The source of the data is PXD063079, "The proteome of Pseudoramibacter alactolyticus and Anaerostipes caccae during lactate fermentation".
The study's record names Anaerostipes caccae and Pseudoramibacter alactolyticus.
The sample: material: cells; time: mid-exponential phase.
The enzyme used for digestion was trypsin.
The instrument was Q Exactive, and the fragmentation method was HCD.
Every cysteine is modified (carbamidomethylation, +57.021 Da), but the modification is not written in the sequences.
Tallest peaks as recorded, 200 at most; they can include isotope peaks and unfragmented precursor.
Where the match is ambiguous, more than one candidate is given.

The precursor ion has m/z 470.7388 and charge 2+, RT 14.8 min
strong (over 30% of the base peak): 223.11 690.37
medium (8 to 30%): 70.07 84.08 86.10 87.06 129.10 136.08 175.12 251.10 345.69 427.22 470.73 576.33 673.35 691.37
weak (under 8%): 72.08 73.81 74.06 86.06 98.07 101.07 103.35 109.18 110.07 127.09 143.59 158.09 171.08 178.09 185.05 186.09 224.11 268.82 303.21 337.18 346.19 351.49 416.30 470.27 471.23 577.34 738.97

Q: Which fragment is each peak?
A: y1 = 175.12, y2 = 303.21, y3 = 416.30, y4 = 576.33, y5 = 690.37, y5 2+ = 345.69, y6 2+ = 427.22, b2 = 251.10, y1-NH3 = 158.09, y5-NH3 = 673.35, y5-NH3 2+ = 337.18, a2 = 223.11, immonium K-NH3 = 84.08, immonium L/I = 86.10, immonium N = 87.06, immonium Y = 136.08, a2 isotope = 224.11, y5 2+ isotope = 346.19, y4 isotope = 577.34

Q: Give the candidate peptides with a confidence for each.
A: SYNCLKR
P(correct): 99%

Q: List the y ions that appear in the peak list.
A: y1, y2, y3, y4, y5 and y6.

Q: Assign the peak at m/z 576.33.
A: For m/z 576.33, the assignment is y4: the last 4 residues (CLKR), charge 1+.

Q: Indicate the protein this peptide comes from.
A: DNA-directed RNA polymerase subunit alpha (rpoA, B0MGW4, Anaerostipes caccae), residues 265 to 271.

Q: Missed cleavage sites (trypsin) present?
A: It contains 1, located after K6.